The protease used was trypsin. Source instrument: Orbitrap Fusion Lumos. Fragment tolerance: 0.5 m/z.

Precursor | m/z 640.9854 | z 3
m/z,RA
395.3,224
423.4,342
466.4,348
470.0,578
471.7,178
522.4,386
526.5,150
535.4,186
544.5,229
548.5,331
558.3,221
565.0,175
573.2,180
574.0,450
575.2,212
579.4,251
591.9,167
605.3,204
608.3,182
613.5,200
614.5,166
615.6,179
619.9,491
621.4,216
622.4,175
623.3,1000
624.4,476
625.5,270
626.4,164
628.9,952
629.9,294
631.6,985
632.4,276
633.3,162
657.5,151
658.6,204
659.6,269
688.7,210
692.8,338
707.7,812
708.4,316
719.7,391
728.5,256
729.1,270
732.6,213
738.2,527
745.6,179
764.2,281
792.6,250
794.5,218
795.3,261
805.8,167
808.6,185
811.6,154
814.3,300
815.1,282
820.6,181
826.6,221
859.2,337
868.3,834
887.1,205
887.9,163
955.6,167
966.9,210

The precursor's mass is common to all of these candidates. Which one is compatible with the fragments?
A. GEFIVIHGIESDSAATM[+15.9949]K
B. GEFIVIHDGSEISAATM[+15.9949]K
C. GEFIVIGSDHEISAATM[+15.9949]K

Answer A: GEFIVIHGIESDSAATM[+15.9949]K. Matched b and y ion counts: 19 for A, 14 for B and 14 for C.

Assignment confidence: high
Ions assigned: 395.3 -> y3 | 466.4 -> y4 | 548.5 -> b10++ | 591.9 -> b11++ | 692.8 -> b13++ | 728.5 -> b14++ | 738.2 -> y14++ | 764.2 -> b15++ | 794.5 -> y15++ | 814.3 -> b16++ | 868.3 -> y16++